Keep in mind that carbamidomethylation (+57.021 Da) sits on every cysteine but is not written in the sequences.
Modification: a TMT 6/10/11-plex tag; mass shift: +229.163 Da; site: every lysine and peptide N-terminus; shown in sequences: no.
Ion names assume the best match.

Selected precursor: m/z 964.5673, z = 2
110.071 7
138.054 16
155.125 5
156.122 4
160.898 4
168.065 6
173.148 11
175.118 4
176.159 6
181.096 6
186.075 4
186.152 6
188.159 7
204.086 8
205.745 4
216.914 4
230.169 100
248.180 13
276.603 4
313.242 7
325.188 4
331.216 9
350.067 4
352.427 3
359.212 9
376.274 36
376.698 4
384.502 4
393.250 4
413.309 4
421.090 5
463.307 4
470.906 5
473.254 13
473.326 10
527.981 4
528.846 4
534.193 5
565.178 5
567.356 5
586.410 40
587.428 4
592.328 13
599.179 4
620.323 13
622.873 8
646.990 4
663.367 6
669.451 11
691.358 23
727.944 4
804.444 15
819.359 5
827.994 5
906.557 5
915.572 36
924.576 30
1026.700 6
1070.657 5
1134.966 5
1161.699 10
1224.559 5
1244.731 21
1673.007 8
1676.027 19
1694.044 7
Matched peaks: 376.274 [y1]; 586.410 [y3]; 359.212 [b1]; 473.254 [b2]; 620.323 [b3]; 691.358 [b4]; 804.444 [b5]; 1161.699 [b6]; 669.451 [y4-H3PO4]; 1026.700 [y5-H3PO4]; 1244.731 [b7-H3PO4]; 622.873 [b7-H3PO4 2+]; 727.944 [b9-H3PO4 2+]; 331.216 [a1]; 592.328 [a3]; 663.367 [a4]; 915.572 [precursor-H3PO4 2+]; 230.169 [tag ion]
ID: ENFALKT[+79.9663]PLK
Estimated confidence: 99%
Theoretical neutral mass: 1927.1152 Da; Precursor mass error: +2.5 ppm; Bonds covered: 8 of 9; Protein match: Hyaluronan mediated motility receptor (HMMR, O75330); Protein positions: 697-706; Organism: Homo sapiens; Measured neutral mass: 1927.120 Da

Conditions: Species of origin: Homo sapiens. Protein digestion was performed with trypsin. Acquired on Q Exactive.